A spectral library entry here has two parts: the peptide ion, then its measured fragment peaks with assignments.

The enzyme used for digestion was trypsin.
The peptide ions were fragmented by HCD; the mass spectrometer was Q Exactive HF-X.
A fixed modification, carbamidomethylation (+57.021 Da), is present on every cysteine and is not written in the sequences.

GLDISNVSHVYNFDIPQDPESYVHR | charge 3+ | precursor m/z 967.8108
BEGIN PEAKS
• 115.088 4
• 120.083 6 (imm. F)
• 129.104 3
• 136.078 7 (imm. Y)
• 143.120 9 (a2)
• 156.079 4
• 171.115 7 (b2)
• 175.122 10 (y1)
• 198.126 4 (internal PQ-CO)
• 201.127 7 (internal IS)
• 215.143 3
• 226.122 16 (internal PQ)
• 229.120 3 (internal LD)
• 243.138 3
• 262.122 4 (internal NF)
• 263.105 3 (internal FD)
• 286.143 20 (b3)
• 312.183 8 (y2)
• 320.165 3
• 324.123 3
• 341.150 38 (internal PQD)
• 371.234 6 (a4)
• 377.150 6 (internal NFD)
• 399.230 4 (b4)
• 411.252 4 (y3)
• 444.228 17 (y7(2+))
• 501.743 3 (y8(2+))
• 540.215 3 (internal YNFD)
• 574.315 3 (y4)
• 596.782 9
• 605.296 3 (y10-H2O(2+))
• 614.300 100 (y10(2+))
• 650.328 4 (b12(2+))
• 661.350 9 (y5)
• 670.842 10 (y11(2+))
• 699.382 4 (b7)
• 722.362 3
• 723.869 3 (b13(2+))
• 772.868 4 (b14-NH3(2+))
• 781.381 8 (b14(2+))
• 830.404 3
• 863.378 8
• 887.449 67 (y7)
• 923.468 4 (b9)
• 944.463 5
• 962.457 3
• 974.511 7
• 979.484 4
• 1002.479 25 (y8)
• 1022.536 11 (b10)
• 1036.012 3
• 1076.504 3
• 1086.055 3
• 1130.536 9 (y9)
• 1163.528 9
• 1185.605 10 (b11)
• 1227.592 76 (y10)
• 1252.114 3 (y21(2+))
• 1252.607 6 (y21(2+)+i)
• 1276.616 3
• 1299.640 5 (b12)
• 1340.675 3 (y11)
• 1561.750 20 (b14)
• 1674.831 23 (b15)
END PEAKS
Estimated probability: 0.99

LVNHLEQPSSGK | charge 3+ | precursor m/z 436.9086
BEGIN PEAKS
• 101.073 24 (imm. Q)
• 110.073 27 (imm. H)
• 120.083 14
• 129.104 31 (y1-H2O)
• 130.088 10 (y1-NH3)
• 136.065 10
• 136.078 43
• 139.089 10
• 147.116 20 (y1)
• 155.084 12
• 167.084 22
• 172.111 9
• 175.121 11
• 185.168 71 (a2)
• 204.137 22 (y2)
• 213.163 13 (b2)
• 226.122 18 (internal QP)
• 235.086 15
• 238.133 25 (y5(2+))
• 244.169 14
• 252.112 34 (internal NH)
• 265.124 10
• 278.118 34
• 283.147 12
• 291.172 24 (y3)
• 295.145 13
• 300.952 13
• 323.144 12
• 337.673 27
• 351.177 21
• 353.703 8 (b6(2+))
• 365.199 16 (internal NHL)
• 366.184 16
• 368.198 29
• 378.205 27 (y4)
• 387.697 14
• 387.738 16
• 409.232 10
• 418.662 9
• 419.210 30
• 420.195 8
• 457.246 11 (y5-H2O)
• 462.236 8
• 464.266 14 (b4)
• 475.258 100 (y5)
• 483.248 10 (y9-NH3(2+))
• 491.759 21 (y9(2+))
• 494.240 10 (internal NHLE)
• 531.754 10
• 540.269 27 (y10-NH3(2+))
• 548.780 23 (y10(2+))
• 577.279 8
• 581.297 10
• 585.307 8 (y6-H2O)
• 586.296 14 (y6-NH3)
• 589.805 16 (y11-NH3(2+))
• 593.314 10
• 598.315 16 (y11(2+))
• 622.306 11
• 674.338 25
• 706.407 24
• 721.368 8
• 732.362 15 (y7)
• 845.448 19 (y8)
END PEAKS
Estimated probability: 0.99

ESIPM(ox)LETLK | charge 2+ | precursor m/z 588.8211
BEGIN PEAKS
• 110.073 5
• 120.083 8
• 129.104 28 (y1-H2O)
• 130.067 5
• 130.089 13 (y1-NH3)
• 132.083 6
• 136.078 13
• 147.115 30 (y1)
• 157.136 15
• 159.094 24
• 170.062 10
• 173.131 33
• 181.063 6
• 185.131 13
• 185.168 9
• 186.128 6
• 189.089 7 (a2)
• 193.100 7
• 199.074 26 (b2-H2O)
• 200.146 6
• 201.126 11
• 204.137 38
• 215.142 6
• 216.101 6
• 217.085 22 (b2)
• 221.096 6
• 237.127 17
• 245.099 12
• 254.153 13
• 260.201 14 (y2)
• 265.121 5
• 272.166 15
• 284.165 7
• 300.105 5
• 300.944 6
• 311.175 7
• 312.160 15 (b3-H2O)
• 317.222 18
• 329.187 15
• 330.169 6 (b3)
• 339.243 5
• 344.124 7
• 361.252 5 (y3)
• 362.210 12
• 367.239 9
• 372.267 6
• 373.279 6
• 392.241 17 (y7-CH4SO(2+))
• 404.256 29
• 424.239 100 (y7(2+))
• 442.274 7
• 487.229 8 (internal PM(ox)LE)
• 490.295 5 (y4)
• 570.367 12
• 571.354 8
• 603.382 10 (y5)
• 635.322 11
• 698.442 6
• 706.397 8
• 750.419 8 (y6)
• 783.472 45 (y7-CH4SO)
• 847.471 68 (y7)
• 894.518 5
• 958.515 11
END PEAKS
Estimated probability: 0.99

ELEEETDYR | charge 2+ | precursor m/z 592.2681
BEGIN PEAKS
• 102.057 18 (a1)
• 110.074 4
• 129.104 12
• 130.088 6
• 136.078 6 (imm. Y)
• 141.104 13
• 147.115 12
• 159.115 18
• 175.122 11 (y1)
• 183.116 4
• 183.152 4
• 186.127 6
• 187.111 6
• 197.131 26
• 201.126 100
• 215.142 34 (a2)
• 225.126 13 (b2-H2O)
• 226.122 6
• 229.122 26
• 235.079 6
• 237.140 4
• 241.085 13
• 243.137 9 (b2)
• 259.096 10
• 261.159 10
• 282.186 4
• 298.145 4
• 316.155 5
• 338.187 47 (y2)
• 353.224 4
• 354.171 6 (b3-H2O)
• 364.123 4
• 372.190 4
• 390.203 5
• 424.264 4
• 425.222 4
• 450.280 4
• 453.217 8 (y3)
• 461.208 4
• 494.262 6
• 519.248 7
• 521.321 4
• 554.266 16 (y4)
• 575.318 3
• 629.373 10
• 636.276 4
• 665.296 4 (y5-H2O)
• 682.316 13
• 683.311 19 (y5)
• 707.311 7
• 783.362 12
• 794.340 6 (y6-H2O)
• 812.355 20 (y6)
• 820.398 5
• 842.482 4
• 870.397 18
• 921.410 4
• 923.374 5
• 939.418 4
• 941.392 22 (y7)
• 949.446 4
• 957.430 46
• 996.481 6
• 998.581 10
END PEAKS
Estimated probability: 0.99